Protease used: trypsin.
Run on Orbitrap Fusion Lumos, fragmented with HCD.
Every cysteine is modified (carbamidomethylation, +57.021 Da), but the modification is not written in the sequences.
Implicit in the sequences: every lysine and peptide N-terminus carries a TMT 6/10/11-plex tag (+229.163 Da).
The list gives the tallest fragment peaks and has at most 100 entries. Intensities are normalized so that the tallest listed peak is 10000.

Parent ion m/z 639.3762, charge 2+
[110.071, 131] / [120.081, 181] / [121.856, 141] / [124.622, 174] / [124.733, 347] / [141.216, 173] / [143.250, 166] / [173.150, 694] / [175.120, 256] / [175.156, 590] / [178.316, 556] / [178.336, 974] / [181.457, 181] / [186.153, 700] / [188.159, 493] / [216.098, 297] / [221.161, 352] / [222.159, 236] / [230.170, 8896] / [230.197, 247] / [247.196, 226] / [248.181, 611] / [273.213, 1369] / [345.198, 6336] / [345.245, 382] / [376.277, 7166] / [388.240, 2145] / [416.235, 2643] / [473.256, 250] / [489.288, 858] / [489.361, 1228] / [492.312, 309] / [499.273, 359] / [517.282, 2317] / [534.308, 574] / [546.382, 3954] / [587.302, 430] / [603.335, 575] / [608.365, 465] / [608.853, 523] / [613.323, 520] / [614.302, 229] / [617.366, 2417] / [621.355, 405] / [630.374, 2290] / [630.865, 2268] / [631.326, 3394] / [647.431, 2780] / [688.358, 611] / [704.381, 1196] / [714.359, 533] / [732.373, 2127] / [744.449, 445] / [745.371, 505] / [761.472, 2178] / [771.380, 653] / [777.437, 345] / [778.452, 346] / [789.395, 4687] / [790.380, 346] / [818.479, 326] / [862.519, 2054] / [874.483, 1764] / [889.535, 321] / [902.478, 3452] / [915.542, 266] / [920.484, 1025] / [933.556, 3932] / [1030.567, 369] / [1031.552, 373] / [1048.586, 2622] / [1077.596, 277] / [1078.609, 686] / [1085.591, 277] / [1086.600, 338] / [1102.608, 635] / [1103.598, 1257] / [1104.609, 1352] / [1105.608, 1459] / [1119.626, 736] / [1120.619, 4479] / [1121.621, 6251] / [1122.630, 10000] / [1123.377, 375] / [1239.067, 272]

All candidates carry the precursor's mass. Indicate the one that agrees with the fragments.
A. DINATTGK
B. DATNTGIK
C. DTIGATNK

Pick B, DATNTGIK. Matched b and y ion counts: 4 for A, 14 for B and 4 for C.

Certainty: secure
Peak assignments: int(TN) (216.098), intact tag (230.170), b1 (345.198), y1 (376.277), a2 (388.240), b2 (416.235), a3 (489.288), y2 (489.361), b3-H2O (499.273), b3 (517.282), y3 (546.382), a4 (603.335), b4-NH3 (614.302), parent-H2O++ (630.374), parent-NH3++ (630.865), b4 (631.326), y4 (647.431), a5 (704.381), b5-H2O (714.359), b5 (732.373), y5-NH3 (744.449), y5 (761.472), b6-H2O (771.380), b6 (789.395), y6 (862.519), a7 (874.483), b7 (902.478), y7-H2O (915.542), y7 (933.556)